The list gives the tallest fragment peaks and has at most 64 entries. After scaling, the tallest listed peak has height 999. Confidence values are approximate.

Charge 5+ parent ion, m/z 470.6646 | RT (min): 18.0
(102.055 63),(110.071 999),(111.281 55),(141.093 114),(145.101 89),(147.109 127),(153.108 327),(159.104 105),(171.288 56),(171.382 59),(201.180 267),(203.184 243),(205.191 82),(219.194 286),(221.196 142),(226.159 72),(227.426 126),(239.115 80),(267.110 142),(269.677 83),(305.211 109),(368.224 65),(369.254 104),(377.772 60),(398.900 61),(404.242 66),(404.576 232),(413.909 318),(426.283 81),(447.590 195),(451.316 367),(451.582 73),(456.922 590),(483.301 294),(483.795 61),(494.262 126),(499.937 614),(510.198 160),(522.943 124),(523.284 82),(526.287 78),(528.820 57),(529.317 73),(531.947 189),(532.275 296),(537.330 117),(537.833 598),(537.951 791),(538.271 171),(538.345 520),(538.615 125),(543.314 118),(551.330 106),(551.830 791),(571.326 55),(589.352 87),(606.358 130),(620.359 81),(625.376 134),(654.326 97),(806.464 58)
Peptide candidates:
1) [iTRAQ8plex]-K[iTRAQ8plex]NNHHEENISSK[iTRAQ8plex], probability 99%
Modifications: an iTRAQ 8-plex tag on the N-terminus, an iTRAQ 8-plex tag on K1 and an iTRAQ 8-plex tag on K12; Calculated monoisotopic mass: 2348.2965 Da; Precursor mass error: -4.2 ppm; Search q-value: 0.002; Stretches of unproven order: none
Fragment ions: 451.316 y1; 226.159 y1++; 538.345 y2; 269.677 y2++; 625.376 y3; 538.271 y11+++; 369.254 b1++; 426.283 b2++; 483.301 b3++; 551.830 b4++; 368.224 b4+++; 620.359 b5++; 413.909 b5+++; 456.922 b6+++; 499.937 b7+++; 537.951 b8+++; 543.314 b4-NH3++; 267.110 internal-HE; 102.055 Imm-E; 110.071 Imm-H; 305.211 intact tag

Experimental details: The sample comes from Capra hircus. The enzyme used for digestion was trypsin. The data come from Q Exactive HF.